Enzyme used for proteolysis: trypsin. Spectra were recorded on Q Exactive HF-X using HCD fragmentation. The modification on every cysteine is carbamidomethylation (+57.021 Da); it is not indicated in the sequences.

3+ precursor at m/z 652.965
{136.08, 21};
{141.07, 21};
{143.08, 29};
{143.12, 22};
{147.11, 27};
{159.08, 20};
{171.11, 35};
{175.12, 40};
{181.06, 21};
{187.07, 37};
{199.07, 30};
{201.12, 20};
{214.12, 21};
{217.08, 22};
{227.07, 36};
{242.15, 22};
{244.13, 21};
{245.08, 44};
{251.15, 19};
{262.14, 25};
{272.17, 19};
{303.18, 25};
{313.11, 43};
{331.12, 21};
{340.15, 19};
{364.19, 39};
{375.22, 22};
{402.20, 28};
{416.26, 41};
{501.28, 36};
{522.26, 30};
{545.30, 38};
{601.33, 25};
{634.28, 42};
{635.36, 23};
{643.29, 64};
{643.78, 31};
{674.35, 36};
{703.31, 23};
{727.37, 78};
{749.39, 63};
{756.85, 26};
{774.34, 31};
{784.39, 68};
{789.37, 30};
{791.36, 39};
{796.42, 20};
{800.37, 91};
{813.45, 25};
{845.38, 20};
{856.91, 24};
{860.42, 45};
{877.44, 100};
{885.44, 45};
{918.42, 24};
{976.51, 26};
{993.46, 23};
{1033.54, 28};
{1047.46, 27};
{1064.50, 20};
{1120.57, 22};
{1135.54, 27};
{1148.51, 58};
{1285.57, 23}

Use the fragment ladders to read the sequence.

The precursor has m/z 652.965 and charge 3+, which gives a neutral mass of 1955.873 Da.

Beginning at water plus a proton (19.018), read the y ions from the C-terminus:
y1 175.12: +156.10 = R
y2 303.18: +128.06 = Q
y3 416.26: +113.08 = L/I
y4 545.30: +129.04 = E
y5 674.35: +129.05 = E
y6 789.37: +115.02 = D
y7 918.42: +129.05 = E
y8 1047.46: +129.04 = E
y9 1148.51: +101.05 = T
y10 1285.57: +137.06 = H
Between the last y ion and the whole peptide (MH+): 671.31 = unidentified residues

Together the steps give [671.31]HTEEDEELQR, with each open stretch written as its mass. L is written for L/I.

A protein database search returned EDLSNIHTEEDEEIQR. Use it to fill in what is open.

671.31 Da is EDLSNI, whose residues add up to 671.313.
The peptide's calculated mass is 1955.871 Da.

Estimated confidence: 99%
Fragment matches: 175.12 is y1 | 217.08 is a2 | 227.07 is b2-H2O | 245.08 is b2 | 303.18 is y2 | 340.15 is b3-H2O | 416.26 is y3 | 545.30 is y4 | 634.28 is y10-H2O 2+ | 643.29 is y10 2+ | 674.35 is y5 | 756.85 is y12 2+ | 789.37 is y6 | 791.36 is b7-H2O | 800.37 is y13 2+ | 856.91 is y14 2+ | 918.42 is y7 | 1047.46 is y8 | 1148.51 is y9 | 1285.57 is y10
Further peaks fit a co-eluting peptide: ADSGVQNLM[Oxidation]LDK (2+, m/z 653.82): 147.11 is y1 | 187.07 is b2 | 262.14 is y2 | 331.12 is b4 | 375.22 is y3 | 522.26 is y4 | 749.39 is y6 | 877.44 is y7 | 976.51 is y8 | 1033.54 is y9 | 1120.57 is y10